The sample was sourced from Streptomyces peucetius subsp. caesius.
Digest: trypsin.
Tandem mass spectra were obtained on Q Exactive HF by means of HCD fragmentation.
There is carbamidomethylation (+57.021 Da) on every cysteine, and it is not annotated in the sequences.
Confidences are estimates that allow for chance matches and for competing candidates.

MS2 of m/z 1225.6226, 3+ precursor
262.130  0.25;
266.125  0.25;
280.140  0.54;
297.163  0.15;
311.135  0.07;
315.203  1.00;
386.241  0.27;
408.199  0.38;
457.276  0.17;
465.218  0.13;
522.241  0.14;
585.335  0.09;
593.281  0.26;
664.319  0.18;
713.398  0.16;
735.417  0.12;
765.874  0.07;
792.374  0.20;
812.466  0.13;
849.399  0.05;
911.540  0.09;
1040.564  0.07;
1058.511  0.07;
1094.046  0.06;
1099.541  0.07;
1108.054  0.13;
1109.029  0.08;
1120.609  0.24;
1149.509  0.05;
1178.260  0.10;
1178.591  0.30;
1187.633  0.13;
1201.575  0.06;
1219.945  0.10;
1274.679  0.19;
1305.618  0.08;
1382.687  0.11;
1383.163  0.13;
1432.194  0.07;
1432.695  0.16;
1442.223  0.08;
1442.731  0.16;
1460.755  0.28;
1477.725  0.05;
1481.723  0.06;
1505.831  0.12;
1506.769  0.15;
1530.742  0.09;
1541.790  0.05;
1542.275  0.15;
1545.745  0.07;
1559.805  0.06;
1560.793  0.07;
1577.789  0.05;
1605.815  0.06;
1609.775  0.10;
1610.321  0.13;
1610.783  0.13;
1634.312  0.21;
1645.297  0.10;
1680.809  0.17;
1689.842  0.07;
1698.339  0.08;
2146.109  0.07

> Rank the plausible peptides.
AAHQGGAAQGGGGERPKPAATGSTVWSFEVVQQAAPKA, 0.99

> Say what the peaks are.
* 262.130 = b3-H2O
* 266.125 = internal-HQ
* 280.140 = b3
* 315.203 = y3
* 386.241 = y4
* 408.199 = b4
* 457.276 = y5
* 465.218 = b5
* 522.241 = b6
* 585.335 = y6
* 593.281 = b7
* 664.319 = b8
* 713.398 = y7
* 765.874 = b17++
* 792.374 = b9
* 812.466 = y8
* 849.399 = b10
* 911.540 = y9
* 1040.564 = y10
* 1058.511 = b24++
* 1099.541 = b25-NH3++
* 1108.054 = b25++
* 1149.509 = b14
* 1178.260 = y36+++
* 1178.591 = y36+++ M+1
* 1187.633 = y11
* 1219.945 = prec-NH3+++
* 1274.679 = y12
* 1305.618 = b15
* 1382.687 = b29++
* 1432.194 = b30++
* 1432.695 = b30++ M+1
* 1442.223 = y29++
* 1442.731 = y13-H2O
* 1460.755 = y13
* 1481.723 = b31++
* 1530.742 = b17
* 1541.790 = y31++
* 1545.745 = b32++
* 1559.805 = y14
* 1605.815 = y33++
* 1609.775 = b33++
* 1610.783 = b18-NH3
* 1634.312 = y34++
* 1645.297 = b34++
* 1680.809 = b35++
* 1689.842 = y35-NH3++
* 1698.339 = y35++